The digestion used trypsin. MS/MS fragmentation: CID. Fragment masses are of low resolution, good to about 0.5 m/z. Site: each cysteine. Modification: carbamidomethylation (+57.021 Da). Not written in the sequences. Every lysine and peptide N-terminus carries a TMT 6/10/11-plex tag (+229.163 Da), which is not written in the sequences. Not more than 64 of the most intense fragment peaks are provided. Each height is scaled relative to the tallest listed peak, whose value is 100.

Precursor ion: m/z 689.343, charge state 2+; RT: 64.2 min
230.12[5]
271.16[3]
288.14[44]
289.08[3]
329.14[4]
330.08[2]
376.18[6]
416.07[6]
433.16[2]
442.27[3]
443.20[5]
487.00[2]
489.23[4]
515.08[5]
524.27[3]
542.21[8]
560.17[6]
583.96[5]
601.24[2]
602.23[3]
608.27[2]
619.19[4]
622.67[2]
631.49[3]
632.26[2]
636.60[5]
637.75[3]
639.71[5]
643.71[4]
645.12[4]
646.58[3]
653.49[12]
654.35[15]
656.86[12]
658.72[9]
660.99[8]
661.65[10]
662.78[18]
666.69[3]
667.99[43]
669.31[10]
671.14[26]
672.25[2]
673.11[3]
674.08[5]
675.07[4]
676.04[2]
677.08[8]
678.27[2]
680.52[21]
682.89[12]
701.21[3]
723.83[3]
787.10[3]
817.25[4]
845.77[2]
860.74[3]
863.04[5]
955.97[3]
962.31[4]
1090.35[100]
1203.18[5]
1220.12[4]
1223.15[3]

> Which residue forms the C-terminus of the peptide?
R = arginine.

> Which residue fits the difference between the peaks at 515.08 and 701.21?
Gap 186.13: tryptophan (W), residue mass 186.08.

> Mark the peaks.
288.14 (y2), 416.07 (b2), 515.08 (b3), 677.08 (y5), 678.27 (y5 13C), 680.52 (precursor-H2O++), 701.21 (b4), 962.31 (y7), 1090.35 (b7)

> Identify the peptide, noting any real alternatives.
GEVWCNDIR (90%)

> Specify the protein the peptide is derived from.
Mitochondrial intermediate peptidase (Mipep, A6H611), residues 408 to 416.

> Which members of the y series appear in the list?
y2, y5 and y7.

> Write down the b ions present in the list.
b2, b3, b4 and b7.

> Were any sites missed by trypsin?
No site was missed.